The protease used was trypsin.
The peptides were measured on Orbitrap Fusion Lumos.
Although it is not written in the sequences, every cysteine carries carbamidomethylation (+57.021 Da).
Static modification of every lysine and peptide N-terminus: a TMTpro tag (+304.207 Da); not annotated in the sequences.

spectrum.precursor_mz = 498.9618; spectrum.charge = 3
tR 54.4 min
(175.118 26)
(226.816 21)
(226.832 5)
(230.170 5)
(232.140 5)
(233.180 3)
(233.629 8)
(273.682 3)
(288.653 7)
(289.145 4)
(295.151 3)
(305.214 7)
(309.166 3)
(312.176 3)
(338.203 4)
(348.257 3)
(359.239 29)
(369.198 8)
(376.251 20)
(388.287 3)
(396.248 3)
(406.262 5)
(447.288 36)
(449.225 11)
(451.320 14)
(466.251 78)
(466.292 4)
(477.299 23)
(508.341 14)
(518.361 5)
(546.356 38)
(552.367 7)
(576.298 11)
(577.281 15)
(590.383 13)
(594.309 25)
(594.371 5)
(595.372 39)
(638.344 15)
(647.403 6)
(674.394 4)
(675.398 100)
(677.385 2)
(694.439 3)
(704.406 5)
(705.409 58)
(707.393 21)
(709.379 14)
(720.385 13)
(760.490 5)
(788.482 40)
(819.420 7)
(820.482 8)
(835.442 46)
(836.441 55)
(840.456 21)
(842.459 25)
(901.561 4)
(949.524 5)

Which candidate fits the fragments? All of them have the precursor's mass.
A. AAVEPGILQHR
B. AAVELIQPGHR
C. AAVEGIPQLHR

B
For the b and y ions, the match counts are 8 for A, 15 for B and 8 for C.

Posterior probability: 0.99
Peak assignments:
mz,ion
175.118,y1
233.629,y4²⁺
289.145,y5-NH3²⁺
295.151,y2-NH3
305.214,intact tag
312.176,y2
348.257,a1
369.198,y3
376.251,b1
447.288,b2
449.225,y4-NH3
466.251,y4
518.361,a3
546.356,b3
577.281,y5-NH3
594.309,y5
647.403,a4
675.398,b4
707.393,y6
760.490,a5
788.482,b5
820.482,y7
901.561,b6
949.524,y8